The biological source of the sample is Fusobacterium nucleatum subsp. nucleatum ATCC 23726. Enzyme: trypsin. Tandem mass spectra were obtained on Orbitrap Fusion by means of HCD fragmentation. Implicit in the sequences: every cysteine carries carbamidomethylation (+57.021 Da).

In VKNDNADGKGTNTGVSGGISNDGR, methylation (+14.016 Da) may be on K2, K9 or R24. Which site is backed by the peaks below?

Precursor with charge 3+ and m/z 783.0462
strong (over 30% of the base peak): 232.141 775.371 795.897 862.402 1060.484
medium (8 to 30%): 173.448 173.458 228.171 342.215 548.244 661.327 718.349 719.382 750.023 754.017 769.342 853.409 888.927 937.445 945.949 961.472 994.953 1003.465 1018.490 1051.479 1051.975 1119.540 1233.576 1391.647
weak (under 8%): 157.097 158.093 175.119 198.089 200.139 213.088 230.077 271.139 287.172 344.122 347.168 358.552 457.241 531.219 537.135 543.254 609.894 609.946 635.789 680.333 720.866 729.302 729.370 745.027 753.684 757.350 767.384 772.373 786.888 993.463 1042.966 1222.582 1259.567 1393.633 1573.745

K9 fits y17++ at 795.897, y20++ at 945.949 and y22++ at 1060.484; the alternative, K2, fails to. Localization to K9 is in line with y2 at 232.141, y8 at 775.371 and y9 at 862.402; localization to R24 is not. The site turns out to be K9: VKNDNADGK[+14.0157]GTNTGVSGGISNDGR.

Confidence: very likely, 90%
Fragment assignments:
mz,ion
175.119,y1
232.141,y2
347.168,y3
548.244,y5
661.327,y6
718.349,y7
775.371,y8
862.402,y9
961.472,y10
1018.490,y11
1119.540,y12
1233.576,y13
1391.647,y15
767.384,y16++
795.897,y17++
853.409,y18++
888.927,y19++
945.949,y20++
1003.465,y21++
1060.484,y22++
750.023,y23+++
228.171,b2
342.215,b3
457.241,b4
757.350,b7
786.888,b16++
158.093,y1-NH3
531.219,y5-NH3
1573.745,y17-NH3
994.953,y21-NH3++
1051.479,y22-H2O++
1051.975,y22-NH3++
157.097,GV internal
200.139,GK[+14.0157] internal
230.077,ND internal
344.122,NDN internal